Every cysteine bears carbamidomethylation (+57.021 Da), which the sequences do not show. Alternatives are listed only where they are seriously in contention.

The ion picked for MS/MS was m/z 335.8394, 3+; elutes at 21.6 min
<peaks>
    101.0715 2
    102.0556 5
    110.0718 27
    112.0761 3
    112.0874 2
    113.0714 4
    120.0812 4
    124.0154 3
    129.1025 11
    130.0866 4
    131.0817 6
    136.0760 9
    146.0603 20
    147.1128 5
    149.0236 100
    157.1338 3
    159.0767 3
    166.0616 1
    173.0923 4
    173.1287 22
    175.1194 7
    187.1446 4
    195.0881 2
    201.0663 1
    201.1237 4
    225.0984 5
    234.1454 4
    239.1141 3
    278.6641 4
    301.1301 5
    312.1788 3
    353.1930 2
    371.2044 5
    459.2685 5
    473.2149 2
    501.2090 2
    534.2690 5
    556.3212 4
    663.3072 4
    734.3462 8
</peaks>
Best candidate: ASLAEYHSK, 99%
Modified residues: none
Molecular formula: C44H68N12O15
Calculated mass: 1004.4927 Da
Backbone bonds with an ion: 7 of 8
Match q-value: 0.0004
Protein's organism: Equus caballus
Measured neutral mass: 1004.496 Da
Residues whose order the peaks leave open: A1-S2
Ions assigned: immonium H = 110.0718 | y1-H2O = 129.1025 | immonium Y = 136.0760 | y6 = 734.3462 | a2 = 131.0817 | y1 = 147.1128 | y3 = 371.2044 | y4 = 534.2690 | immonium E = 102.0556 | y5 = 663.3072 | y1-NH3 = 130.0866 | y2 = 234.1454 | b2 = 159.0767 | int AEYH = 501.2090 | y3-H2O = 353.1930

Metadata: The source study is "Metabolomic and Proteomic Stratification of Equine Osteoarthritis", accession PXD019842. This one is from Equus caballus. Recorded for this sample: material: synovial fluid; extract: ProteoMiner depleted. Protein digestion was performed with trypsin. Run on Q Exactive.